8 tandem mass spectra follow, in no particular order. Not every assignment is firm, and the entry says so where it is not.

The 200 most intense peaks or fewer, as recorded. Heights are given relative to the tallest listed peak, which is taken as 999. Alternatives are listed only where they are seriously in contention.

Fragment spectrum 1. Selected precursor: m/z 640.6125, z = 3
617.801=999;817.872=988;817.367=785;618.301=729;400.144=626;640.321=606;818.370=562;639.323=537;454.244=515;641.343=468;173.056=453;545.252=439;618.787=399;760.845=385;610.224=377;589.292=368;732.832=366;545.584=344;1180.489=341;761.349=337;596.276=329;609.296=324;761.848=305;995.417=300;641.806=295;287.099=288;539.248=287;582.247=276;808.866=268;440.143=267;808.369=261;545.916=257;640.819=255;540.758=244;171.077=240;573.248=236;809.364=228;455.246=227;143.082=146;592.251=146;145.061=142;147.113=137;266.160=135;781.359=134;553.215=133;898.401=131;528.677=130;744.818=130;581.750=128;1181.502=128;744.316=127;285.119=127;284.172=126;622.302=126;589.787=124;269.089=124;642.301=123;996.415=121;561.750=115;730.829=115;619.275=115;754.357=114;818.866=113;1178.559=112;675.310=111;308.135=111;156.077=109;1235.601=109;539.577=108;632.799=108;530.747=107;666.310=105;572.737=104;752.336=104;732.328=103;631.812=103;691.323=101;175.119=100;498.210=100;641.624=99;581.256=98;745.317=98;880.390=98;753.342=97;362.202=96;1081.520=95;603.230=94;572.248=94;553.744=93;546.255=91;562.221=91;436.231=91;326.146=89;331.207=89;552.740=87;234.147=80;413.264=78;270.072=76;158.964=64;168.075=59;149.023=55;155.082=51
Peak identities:
int(P[Oxidation]G-CO) 143.082
a2 145.061
y1 147.113
int(GP) 155.082
int(P[Oxidation]G) 171.077
b2 173.056
y2-H2O 266.160
b3-H2O 269.089
b3-NH3 270.072
y2 284.172
int(GNP[Oxidation]) 285.119
b3 287.099
int(P[Oxidation]GH) 308.135
b4 400.144
y4-H2O 436.231
b5-NH3 440.143
y4 454.244
y4 M+1 455.246
y10^2 540.758
y16^3 545.252
y16^3 M+1 545.584
y16^3 M+2 545.916
y16^3 M+3 546.255
y11^2 589.292
int(PP[Oxidation]GRDG) 596.276
y12-NH3^2 609.296
y12^2 617.801
y12^2 M+1 618.301
y6-NH3 622.302
y13-H2O^2 666.310
y13^2 675.310
y14^2 732.328
y15-NH3^2 752.336
y7 754.357
y15^2 760.845
y15^2 M+1 761.349
y15^2 M+2 761.848
y16-H2O^2 808.369
y16-H2O^2 M+1 808.866
y16-H2O^2 M+2 809.364
y16^2 817.367
y16^2 M+1 817.872
y16^2 M+2 818.370
y16^2 M+3 818.866
Leading candidate: DGNP[Oxidation]GNDGPP[Oxidation]GRDGQP[Oxidation]GHK
Probability: 0.75
Next best: other (prob. 0.25)

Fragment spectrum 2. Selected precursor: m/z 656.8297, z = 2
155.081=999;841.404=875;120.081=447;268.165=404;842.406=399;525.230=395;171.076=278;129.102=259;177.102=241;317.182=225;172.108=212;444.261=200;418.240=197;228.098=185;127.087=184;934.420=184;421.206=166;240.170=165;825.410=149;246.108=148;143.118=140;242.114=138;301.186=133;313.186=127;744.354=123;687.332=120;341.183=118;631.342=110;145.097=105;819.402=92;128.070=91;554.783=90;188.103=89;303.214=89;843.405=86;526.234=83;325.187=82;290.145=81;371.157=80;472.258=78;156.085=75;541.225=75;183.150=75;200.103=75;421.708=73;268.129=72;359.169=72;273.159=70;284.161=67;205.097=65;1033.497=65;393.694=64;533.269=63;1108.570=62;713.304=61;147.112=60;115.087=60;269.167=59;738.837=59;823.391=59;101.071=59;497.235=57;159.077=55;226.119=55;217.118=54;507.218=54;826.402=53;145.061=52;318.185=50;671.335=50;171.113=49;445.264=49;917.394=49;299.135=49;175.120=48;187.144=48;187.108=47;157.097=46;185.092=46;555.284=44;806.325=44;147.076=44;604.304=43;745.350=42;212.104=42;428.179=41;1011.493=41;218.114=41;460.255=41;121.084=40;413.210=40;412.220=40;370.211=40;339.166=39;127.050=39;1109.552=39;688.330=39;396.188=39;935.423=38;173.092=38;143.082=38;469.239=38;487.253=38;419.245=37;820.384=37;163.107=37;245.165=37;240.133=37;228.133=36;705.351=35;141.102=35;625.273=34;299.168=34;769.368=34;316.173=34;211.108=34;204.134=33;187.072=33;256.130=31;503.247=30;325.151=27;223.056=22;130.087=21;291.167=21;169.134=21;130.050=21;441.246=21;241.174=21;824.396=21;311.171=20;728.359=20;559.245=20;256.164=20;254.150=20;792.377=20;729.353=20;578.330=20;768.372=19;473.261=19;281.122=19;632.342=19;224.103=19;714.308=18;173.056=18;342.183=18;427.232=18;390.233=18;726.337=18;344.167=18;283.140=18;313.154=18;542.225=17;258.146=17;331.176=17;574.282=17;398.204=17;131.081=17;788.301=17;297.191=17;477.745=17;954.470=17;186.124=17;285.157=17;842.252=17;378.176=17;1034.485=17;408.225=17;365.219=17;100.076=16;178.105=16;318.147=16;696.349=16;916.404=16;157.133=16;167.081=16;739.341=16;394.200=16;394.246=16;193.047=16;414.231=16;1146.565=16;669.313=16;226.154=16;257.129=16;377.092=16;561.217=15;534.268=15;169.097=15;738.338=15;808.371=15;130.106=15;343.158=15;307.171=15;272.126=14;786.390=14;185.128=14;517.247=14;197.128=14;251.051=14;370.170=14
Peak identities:
immonium F 120.081
immonium F M+1 121.084
y1-H2O 129.102
y1-NH3 130.087
y1-H2O M+1 130.106
y1 147.112
a2 177.102
a2 M+1 178.105
y2-H2O 186.124
y2-NH3 187.108
y2 204.134
b2 205.097
int(PGP[Oxidation]) 268.129
int(PGL) 268.165
int(PGL) M+1 269.167
y3-NH3 284.161
y3 301.186
int(GLPG) 325.187
a4 331.176
y7^2 344.167
b4 359.169
int(PGLP) 365.219
int(SGEP) 371.157
y4-H2O 412.220
y4-NH3 413.210
y9^2 421.206
y9^2 M+1 421.708
a5 444.261
a5 M+1 445.264
y5-H2O 469.239
b5 472.258
b5 M+1 473.261
y10^2 477.745
y5 487.253
int(PGP[Oxidation]SGE) 541.225
int(PGP[Oxidation]SGE) M+1 542.225
y12^2 554.783
y12^2 M+1 555.284
y6 574.282
y7-H2O 669.313
y7 687.332
y7 M+1 688.330
y8-H2O 726.337
y8 744.354
y9-H2O 823.391
y9-H2O M+1 824.396
b9 826.402
y9 841.404
y9 M+1 842.406
y9 M+2 843.405
y10 954.470
y11 1011.493
y12 1108.570
Leading candidate: GFPGLPGP[Oxidation]SGEPGK
Probability: 0.50
Next best: GFPGLP[Oxidation]GPSGEPGK (prob. 0.15); GFPGLPGPSGEP[Oxidation]GK (prob. 0.10); other (prob. 0.25)

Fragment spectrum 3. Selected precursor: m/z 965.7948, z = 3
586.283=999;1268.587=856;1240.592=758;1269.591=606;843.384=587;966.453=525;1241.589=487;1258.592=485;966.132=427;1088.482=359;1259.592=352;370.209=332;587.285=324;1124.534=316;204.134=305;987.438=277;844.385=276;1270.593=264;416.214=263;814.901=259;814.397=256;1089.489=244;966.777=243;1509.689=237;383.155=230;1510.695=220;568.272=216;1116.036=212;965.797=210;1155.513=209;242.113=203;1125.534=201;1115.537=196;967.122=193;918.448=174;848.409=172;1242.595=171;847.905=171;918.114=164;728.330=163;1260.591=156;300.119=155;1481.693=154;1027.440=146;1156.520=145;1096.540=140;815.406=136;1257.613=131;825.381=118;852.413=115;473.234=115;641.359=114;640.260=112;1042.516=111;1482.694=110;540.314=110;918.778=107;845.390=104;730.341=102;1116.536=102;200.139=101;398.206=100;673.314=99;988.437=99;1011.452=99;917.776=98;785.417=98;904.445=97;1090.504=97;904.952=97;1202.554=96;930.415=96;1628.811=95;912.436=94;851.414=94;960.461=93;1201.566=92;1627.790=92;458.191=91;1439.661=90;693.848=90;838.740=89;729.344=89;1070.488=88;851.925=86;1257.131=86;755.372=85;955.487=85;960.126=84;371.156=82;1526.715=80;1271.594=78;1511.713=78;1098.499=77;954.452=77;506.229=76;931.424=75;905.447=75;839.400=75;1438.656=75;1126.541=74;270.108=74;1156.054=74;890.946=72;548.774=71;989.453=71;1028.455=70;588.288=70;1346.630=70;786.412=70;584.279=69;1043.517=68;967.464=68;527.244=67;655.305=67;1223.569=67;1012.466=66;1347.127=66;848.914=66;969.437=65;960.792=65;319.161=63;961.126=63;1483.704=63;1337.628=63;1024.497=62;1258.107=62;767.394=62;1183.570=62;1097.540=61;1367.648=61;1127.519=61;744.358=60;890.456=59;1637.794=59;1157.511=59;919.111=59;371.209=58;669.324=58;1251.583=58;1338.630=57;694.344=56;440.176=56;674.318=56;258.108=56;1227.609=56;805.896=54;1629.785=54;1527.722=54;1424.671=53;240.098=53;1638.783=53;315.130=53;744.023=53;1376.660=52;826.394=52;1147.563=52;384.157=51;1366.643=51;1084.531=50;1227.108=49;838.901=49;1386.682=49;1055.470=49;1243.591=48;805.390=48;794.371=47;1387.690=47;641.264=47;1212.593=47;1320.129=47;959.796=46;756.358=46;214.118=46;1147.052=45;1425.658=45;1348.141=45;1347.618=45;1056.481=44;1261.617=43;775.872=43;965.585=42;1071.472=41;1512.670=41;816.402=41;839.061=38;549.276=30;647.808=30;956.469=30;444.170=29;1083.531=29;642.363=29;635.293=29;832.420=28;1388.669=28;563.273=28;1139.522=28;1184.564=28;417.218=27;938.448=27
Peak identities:
int(AK) 200.139
y2 204.134
b3-H2O 240.098
int(P[Oxidation]GA) 242.113
b3 258.108
int(GPD) 270.108
int(P[Oxidation]GE) 300.119
b4 315.130
y3 319.161
int(P[Oxidation]GAK) 370.209
int(P[Oxidation]GEA) 371.156
int(P[Oxidation]GAK) M+1 371.209
int(P[Oxidation]GPD) 383.155
int(P[Oxidation]GPD) M+1 384.157
y4-H2O 398.206
y4 416.214
y4 M+1 417.218
int(P[Oxidation]GPDG) 440.176
b5 444.170
y5 473.234
int(P[Oxidation]GAKGL) 540.314
y6-H2O 568.272
int(P[Oxidation]GEAGR) 584.279
y6 586.283
y6 M+1 587.285
y6 M+2 588.288
y7-H2O 655.305
y7 673.314
y7 M+1 674.318
y15^2 693.848
y15^2 M+1 694.344
b8 728.330
y8 730.341
y18-H2O^2 805.390
y18-NH3^2 805.896
y18^2 814.397
y18^2 M+1 814.901
y18^2 M+2 815.406
y9-H2O 825.381
b19-H2O^2 838.901
b19-NH3^2 839.400
y9 843.384
y9 M+1 844.385
y9 M+2 845.390
b19^2 847.905
b19^2 M+1 848.409
b19^2 M+2 848.914
y20-H2O^2 890.456
y20-NH3^2 890.946
b20^2 904.445
b20^2 M+1 904.952
b20^2 M+2 905.447
y30^3 917.776
y30^3 M+1 918.114
y30^3 M+2 918.448
y30^3 M+3 918.778
y10 930.415
y10 M+1 931.424
prec-H2O^3 959.796
prec-H2O^3 M+1 960.126
prec-H2O^3 M+2 960.461
prec-H2O^3 M+3 960.792
prec^3 965.797
prec^3 M+1 966.132
y11-H2O 969.437
y11 987.438
y11 M+1 988.437
b11 1027.440
b24^2 1083.531
y24^2 1084.531
y12 1088.482
y12 M+1 1089.489
b13 1155.513
b13 M+1 1156.520
y13-H2O 1183.570
y13-H2O M+1 1184.564
y13 1201.566
b28^2 1240.592
y14 1258.592
y14 M+1 1259.592
y14 M+2 1260.591
b14 1268.587
b14 M+1 1269.591
b14 M+2 1270.593
b14 M+3 1271.594
b30-H2O^2 1337.628
b30^2 1346.630
b30^2 M+1 1347.127
b30^2 M+2 1347.618
y30-NH3^2 1367.648
y15 1386.682
y15 M+1 1387.690
b16 1438.656
b16 M+1 1439.661
a17 1481.693
a17 M+1 1482.694
a17 M+2 1483.704
b17 1509.689
b17 M+1 1510.695
y18 1627.790
b18 1637.794
b18 M+1 1638.783
Leading candidate: GSP[Oxidation]GEAGRP[Oxidation]GEAGLP[Oxidation]GAKGLTGSP[Oxidation]GSP[Oxidation]GPDGK
Probability: 0.70
Next best: other (prob. 0.30)

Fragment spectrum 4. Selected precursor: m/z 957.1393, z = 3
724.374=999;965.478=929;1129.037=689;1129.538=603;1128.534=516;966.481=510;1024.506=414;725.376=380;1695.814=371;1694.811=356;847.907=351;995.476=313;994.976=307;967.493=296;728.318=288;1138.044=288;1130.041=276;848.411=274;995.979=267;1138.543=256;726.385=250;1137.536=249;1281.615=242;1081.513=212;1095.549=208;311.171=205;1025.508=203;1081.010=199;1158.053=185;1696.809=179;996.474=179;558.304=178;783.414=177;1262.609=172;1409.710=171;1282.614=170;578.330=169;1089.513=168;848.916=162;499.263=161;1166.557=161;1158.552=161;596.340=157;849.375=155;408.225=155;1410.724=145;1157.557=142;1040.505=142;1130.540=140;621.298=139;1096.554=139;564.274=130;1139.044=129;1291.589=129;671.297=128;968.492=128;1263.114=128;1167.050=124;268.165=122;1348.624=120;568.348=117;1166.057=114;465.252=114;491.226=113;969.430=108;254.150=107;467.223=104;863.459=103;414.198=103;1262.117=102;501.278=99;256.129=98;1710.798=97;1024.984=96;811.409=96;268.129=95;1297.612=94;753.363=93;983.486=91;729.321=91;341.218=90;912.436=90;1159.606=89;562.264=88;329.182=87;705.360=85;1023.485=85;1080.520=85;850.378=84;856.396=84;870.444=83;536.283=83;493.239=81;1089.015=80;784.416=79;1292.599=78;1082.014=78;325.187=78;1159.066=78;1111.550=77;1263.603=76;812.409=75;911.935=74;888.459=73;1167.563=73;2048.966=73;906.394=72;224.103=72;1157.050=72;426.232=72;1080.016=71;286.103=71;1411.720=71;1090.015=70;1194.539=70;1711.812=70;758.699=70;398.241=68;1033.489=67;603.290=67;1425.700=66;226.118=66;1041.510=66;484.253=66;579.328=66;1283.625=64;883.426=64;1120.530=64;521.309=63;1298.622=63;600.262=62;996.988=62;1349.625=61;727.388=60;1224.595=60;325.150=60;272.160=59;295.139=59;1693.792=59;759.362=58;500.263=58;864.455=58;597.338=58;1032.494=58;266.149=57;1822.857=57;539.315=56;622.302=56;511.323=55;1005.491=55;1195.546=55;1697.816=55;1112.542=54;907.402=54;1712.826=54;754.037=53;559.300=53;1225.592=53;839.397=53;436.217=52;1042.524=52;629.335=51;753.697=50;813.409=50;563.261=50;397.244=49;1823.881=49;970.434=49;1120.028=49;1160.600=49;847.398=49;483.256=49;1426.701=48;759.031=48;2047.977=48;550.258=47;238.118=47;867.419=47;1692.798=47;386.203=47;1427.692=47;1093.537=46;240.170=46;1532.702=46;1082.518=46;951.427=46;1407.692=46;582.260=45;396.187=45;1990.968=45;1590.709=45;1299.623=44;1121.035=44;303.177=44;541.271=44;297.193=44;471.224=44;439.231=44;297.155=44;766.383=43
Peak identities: no ion series assigned
Leading candidate: unidentified

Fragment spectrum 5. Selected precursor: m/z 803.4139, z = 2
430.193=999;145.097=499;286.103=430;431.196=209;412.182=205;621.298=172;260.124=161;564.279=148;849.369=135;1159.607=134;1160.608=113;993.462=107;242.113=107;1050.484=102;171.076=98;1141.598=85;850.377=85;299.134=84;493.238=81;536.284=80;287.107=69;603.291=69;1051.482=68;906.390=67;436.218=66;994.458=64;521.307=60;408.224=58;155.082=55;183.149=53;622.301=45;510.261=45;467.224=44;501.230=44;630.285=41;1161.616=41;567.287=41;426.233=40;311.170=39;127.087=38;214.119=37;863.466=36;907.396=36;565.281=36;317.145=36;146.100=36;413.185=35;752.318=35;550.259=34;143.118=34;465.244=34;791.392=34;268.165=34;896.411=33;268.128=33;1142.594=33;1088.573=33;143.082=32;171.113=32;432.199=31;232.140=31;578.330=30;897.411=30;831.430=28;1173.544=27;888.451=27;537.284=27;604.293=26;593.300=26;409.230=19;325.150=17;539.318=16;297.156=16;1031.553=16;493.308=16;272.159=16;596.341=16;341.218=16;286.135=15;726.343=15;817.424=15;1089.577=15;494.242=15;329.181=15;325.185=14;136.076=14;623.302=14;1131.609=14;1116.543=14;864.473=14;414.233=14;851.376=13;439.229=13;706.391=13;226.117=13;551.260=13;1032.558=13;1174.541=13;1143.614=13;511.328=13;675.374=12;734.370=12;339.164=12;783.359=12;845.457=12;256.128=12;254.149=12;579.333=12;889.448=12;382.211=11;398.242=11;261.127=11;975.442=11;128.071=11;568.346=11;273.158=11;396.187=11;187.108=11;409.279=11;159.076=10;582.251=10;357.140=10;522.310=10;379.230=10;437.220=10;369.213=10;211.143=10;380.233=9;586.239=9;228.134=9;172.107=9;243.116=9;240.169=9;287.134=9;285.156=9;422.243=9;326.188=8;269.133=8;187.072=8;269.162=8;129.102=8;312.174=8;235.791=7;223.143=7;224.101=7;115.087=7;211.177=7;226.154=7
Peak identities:
y1-H2O 129.102
a2 143.118
b2 171.113
int(GPA) 226.117
b3-H2O 254.149
int(TGP) 256.128
int(GPP[Oxidation]) 268.128
int(GPI) 268.165
int(GPP[Oxidation]) M+1 269.133
b3 272.159
int(PAGA) 297.156
b4-H2O 311.170
b4-H2O M+1 312.174
int(GPP[Oxidation]G) 325.150
int(GPIG) 325.185
b4 329.181
int(P[Oxidation]GPA) 339.164
int(LTGP) 369.213
int(P[Oxidation]GPAG) 396.187
a5 398.242
b5-H2O 408.224
b5-H2O M+1 409.230
b5 426.233
y4-NH3 430.193
y4-NH3 M+1 431.196
y4-NH3 M+2 432.199
int(PP[Oxidation]GPA) 436.218
int(PP[Oxidation]GPA) M+1 437.220
int(P[Oxidation]GPAGA) 467.224
int(PP[Oxidation]GPAG) 493.238
int(PP[Oxidation]GPAG) M+1 494.242
y5-NH3 501.230
b6-H2O 521.307
b6-H2O M+1 522.310
b6 539.318
a7 568.346
b7-H2O 578.330
b7-H2O M+1 579.333
b7 596.341
b8-H2O 675.374
y8-NH3 726.343
y9-NH3 783.359
b10-H2O 845.457
b10 863.466
b10 M+1 864.473
y10-NH3 896.411
y10-NH3 M+1 897.411
y11-NH3 993.462
y11-NH3 M+1 994.458
b12 1031.553
b12 M+1 1032.558
y12-NH3 1050.484
y12-NH3 M+1 1051.482
b13 1088.573
b13 M+1 1089.577
a14 1131.609
b14-H2O 1141.598
b14-H2O M+1 1142.594
b14 1159.607
b14 M+1 1160.608
b14 M+2 1161.616
Leading candidate: GLTGPIGPP[Oxidation]GPAGANGEK
Probability: 0.70
Next best: other (prob. 0.30)

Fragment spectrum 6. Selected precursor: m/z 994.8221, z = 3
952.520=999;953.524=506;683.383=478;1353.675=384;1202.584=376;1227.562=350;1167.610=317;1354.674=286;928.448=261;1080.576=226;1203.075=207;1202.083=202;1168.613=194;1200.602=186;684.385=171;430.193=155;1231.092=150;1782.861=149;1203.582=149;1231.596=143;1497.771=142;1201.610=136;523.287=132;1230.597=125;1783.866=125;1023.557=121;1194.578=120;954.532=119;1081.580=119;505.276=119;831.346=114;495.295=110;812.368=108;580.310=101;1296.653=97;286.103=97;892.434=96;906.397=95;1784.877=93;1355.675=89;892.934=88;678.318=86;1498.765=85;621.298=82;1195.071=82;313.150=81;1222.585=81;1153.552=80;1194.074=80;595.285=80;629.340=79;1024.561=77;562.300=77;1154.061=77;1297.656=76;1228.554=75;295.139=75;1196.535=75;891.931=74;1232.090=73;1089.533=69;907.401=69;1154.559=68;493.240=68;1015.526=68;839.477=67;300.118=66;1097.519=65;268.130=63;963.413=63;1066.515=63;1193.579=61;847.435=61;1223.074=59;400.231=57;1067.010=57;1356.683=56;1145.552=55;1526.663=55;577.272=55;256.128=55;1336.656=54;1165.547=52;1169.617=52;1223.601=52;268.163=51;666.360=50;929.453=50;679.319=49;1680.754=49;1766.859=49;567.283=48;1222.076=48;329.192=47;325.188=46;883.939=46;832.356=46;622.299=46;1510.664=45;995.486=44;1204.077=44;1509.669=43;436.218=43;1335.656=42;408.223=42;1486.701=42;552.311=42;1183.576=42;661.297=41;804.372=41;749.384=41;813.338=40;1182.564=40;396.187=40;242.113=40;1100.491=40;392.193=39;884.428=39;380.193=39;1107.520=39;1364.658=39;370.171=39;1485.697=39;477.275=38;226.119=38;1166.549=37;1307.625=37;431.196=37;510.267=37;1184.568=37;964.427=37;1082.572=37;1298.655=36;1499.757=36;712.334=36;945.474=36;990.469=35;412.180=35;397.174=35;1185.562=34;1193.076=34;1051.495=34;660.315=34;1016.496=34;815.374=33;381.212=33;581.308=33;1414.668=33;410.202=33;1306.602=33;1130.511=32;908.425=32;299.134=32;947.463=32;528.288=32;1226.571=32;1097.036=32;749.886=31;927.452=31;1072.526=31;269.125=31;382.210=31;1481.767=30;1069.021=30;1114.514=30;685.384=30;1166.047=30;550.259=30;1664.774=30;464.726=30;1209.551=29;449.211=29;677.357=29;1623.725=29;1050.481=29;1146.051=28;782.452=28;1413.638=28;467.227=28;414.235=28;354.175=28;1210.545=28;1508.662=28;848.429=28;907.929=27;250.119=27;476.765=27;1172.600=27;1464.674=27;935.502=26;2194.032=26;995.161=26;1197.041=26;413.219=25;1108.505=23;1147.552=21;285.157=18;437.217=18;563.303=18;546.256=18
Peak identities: no ion series assigned
Leading candidate: unidentified

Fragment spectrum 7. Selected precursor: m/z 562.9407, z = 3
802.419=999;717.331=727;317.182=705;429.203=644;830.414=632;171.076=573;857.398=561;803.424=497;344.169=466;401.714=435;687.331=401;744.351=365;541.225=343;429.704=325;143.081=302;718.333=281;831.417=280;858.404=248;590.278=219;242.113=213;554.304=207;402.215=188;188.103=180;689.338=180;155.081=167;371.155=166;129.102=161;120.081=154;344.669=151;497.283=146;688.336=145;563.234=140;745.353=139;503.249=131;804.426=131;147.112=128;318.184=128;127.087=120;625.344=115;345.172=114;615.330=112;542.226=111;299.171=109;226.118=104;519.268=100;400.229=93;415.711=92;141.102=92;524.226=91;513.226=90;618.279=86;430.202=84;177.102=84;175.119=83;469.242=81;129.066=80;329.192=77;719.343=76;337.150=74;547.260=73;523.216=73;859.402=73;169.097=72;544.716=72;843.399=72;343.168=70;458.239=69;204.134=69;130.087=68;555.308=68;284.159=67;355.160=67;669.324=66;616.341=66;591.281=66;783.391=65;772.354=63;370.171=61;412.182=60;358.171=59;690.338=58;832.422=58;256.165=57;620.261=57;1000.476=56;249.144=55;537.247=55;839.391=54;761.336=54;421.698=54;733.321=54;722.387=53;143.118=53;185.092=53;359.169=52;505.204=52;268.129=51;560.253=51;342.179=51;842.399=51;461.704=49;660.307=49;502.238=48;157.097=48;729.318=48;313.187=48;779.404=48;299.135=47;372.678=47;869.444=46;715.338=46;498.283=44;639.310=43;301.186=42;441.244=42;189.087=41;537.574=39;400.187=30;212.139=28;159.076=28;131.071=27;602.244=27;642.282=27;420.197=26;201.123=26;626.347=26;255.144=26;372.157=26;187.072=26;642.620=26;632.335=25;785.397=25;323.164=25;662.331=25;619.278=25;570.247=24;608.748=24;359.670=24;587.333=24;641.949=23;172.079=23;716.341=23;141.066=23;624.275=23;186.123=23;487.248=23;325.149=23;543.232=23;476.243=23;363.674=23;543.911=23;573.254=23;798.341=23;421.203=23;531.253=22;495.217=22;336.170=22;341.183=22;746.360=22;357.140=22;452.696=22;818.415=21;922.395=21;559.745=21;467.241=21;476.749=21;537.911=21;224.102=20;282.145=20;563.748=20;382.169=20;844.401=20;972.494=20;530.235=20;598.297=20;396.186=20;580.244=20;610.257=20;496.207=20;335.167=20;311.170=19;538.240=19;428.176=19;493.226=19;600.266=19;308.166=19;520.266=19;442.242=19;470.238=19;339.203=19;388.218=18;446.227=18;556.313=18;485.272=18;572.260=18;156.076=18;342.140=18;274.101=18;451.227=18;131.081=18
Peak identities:
immonium F 120.081
int(GP-CO) 127.087
y1-H2O 129.102
y1-NH3 130.087
int(P[Oxidation]G-CO) 143.081
y1 147.112
int(GP) 155.081
int(PS-CO) 157.097
a2 159.076
int(P[Oxidation]G) 171.076
int(P[Oxidation]G) M+1 172.079
int(PS) 185.092
y2-H2O 186.123
b2 187.072
y2 204.134
int(GPS-H2O) 224.102
int(GPS) 242.113
int(P[Oxidation]GP) 268.129
int(SGE) 274.101
int(P[Oxidation]GL) 284.159
int(GPSG) 299.135
y3-H2O 299.171
y3 317.182
y3 M+1 318.184
int(GLP[Oxidation]G) 341.183
b3 343.168
y7^2 344.169
y7^2 M+1 344.669
y7^2 M+2 345.172
int(P[Oxidation]GPS) 355.160
int(GEP[Oxidation]G) 357.140
b7^2 359.169
b7^2 M+1 359.670
y8-H2O^2 363.674
int(PSGE) 371.155
int(PSGE) M+1 372.157
y8^2 372.678
int(P[Oxidation]GPSG) 412.182
b8^2 415.711
y9-H2O^2 420.197
y9^2 429.203
y9^2 M+1 429.704
y9^2 M+2 430.202
y4 446.227
y5 503.249
a5 519.268
a5 M+1 520.266
b5-NH3 530.235
int(P[Oxidation]GPSGE) 541.225
int(P[Oxidation]GPSGE) M+1 542.226
int(P[Oxidation]GPSGE) M+2 543.232
b5 547.260
y6-NH3 573.254
y6 590.278
y6 M+1 591.281
b6 660.307
y7-H2O 669.324
y7 687.331
y7 M+1 688.336
a7 689.338
a7 M+1 690.338
b7 717.331
b7 M+1 718.333
b7 M+2 719.343
y8 744.351
y8 M+1 745.353
y8 M+2 746.360
a8 802.419
a8 M+1 803.424
a8 M+2 804.426
b8 830.414
b8 M+1 831.417
b8 M+2 832.422
y9-H2O 839.391
y9 857.398
y9 M+1 858.404
y9 M+2 859.402
a10 972.494
b10 1000.476
Leading candidate: GERGFP[Oxidation]GLP[Oxidation]GPSGEP[Oxidation]GK
Probability: 0.75
Next best: other (prob. 0.25)

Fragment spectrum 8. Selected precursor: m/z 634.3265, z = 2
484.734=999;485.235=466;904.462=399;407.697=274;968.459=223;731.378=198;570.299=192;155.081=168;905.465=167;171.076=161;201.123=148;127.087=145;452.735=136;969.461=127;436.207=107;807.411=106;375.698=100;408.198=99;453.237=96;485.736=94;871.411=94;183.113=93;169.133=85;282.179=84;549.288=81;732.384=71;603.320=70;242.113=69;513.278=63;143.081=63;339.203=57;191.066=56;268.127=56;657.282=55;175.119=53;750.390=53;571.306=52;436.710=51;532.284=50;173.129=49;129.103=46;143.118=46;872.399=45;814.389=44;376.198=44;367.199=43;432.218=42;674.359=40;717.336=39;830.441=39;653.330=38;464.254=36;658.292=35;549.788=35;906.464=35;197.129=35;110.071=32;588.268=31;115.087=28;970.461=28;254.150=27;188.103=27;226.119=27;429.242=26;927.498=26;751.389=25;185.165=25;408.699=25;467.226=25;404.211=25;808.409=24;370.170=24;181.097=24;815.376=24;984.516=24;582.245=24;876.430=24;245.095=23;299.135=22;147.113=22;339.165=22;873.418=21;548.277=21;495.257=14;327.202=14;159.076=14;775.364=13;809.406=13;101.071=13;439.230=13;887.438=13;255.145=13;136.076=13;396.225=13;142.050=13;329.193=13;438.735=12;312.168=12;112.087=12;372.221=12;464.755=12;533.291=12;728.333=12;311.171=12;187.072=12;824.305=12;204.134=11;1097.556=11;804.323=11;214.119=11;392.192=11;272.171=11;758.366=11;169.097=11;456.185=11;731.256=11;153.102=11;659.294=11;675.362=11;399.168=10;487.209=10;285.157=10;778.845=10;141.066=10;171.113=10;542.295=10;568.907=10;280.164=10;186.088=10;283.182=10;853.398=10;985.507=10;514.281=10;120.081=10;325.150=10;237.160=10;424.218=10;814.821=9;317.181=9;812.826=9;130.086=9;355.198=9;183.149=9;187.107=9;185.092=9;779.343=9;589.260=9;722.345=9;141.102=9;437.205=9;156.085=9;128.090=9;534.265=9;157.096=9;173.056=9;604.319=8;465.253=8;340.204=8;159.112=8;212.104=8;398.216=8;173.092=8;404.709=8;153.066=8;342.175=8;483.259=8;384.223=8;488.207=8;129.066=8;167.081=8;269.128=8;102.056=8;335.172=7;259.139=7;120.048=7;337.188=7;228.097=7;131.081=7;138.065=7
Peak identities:
immonium R-NH3 112.087
int(PG-CO) 127.087
int(PG-CO) M+1 128.090
int(PG) 155.081
int(PG) M+1 156.085
int(PS-CO) 157.096
int(SV-CO) 159.112
int(PS-H2O) 167.081
int(SV-H2O) 169.097
int(VP-CO) 169.133
a2 173.129
y1 175.119
b2-H2O 183.113
int(PS) 185.092
int(SV) 187.107
int(VP) 197.129
b2 201.123
int(GPS) 242.113
int(PM[Oxidation]) 245.095
int(VPG) 254.150
y2-NH3 255.145
y2 272.171
b3-H2O 282.179
b3-H2O M+1 283.182
int(GPSG) 299.135
y3-NH3 312.168
y3 329.193
int(PSGP) 339.165
y8-CH4SO^2 375.698
y8-CH4SO^2 M+1 376.198
y4-H2O 398.216
int(PGPM[Oxidation]) 399.168
y9-CH4SO^2 404.211
y9-CH4SO^2 M+1 404.709
y8^2 407.697
y8^2 M+1 408.198
y8^2 M+2 408.699
y9^2 436.207
y9^2 M+1 436.710
y10-CH4SO^2 452.735
y10-CH4SO^2 M+1 453.237
y10^2 484.734
y10^2 M+1 485.235
y10^2 M+2 485.736
y5 513.278
y5 M+1 514.281
y11^2 534.265
y6 570.299
y6 M+1 571.306
y7 717.336
y8-CH4SO 750.390
y8-CH4SO M+1 751.389
y9-CH4SO 807.411
y9-CH4SO M+1 808.409
y9-CH4SO M+2 809.406
y8 814.389
y9-H2O 853.398
y9 871.411
y10-CH4SO 904.462
y10-CH4SO M+1 905.465
y10-CH4SO M+2 906.464
y10 968.459
y10 M+1 969.461
y10 M+2 970.461
Leading candidate: ISVPGPM[Oxidation]GPSGPR
Probability: 0.98
Next best: none
Formula: C54H90N16O17S; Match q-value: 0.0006; Taxon: Homo sapiens; Specificity: one end was not made by the enzyme

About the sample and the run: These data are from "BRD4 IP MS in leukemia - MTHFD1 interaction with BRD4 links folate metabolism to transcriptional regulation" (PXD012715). Sample organism: Homo sapiens. Sample conditions: material: nuclear extract of leukemia cells; treatment: IgG control pull-down; extract: BRD4 immunopurification, on-bead digest. Protease for the digest: trypsin. Mass spectrometer: Q Exactive. Fragmentation method: HCD.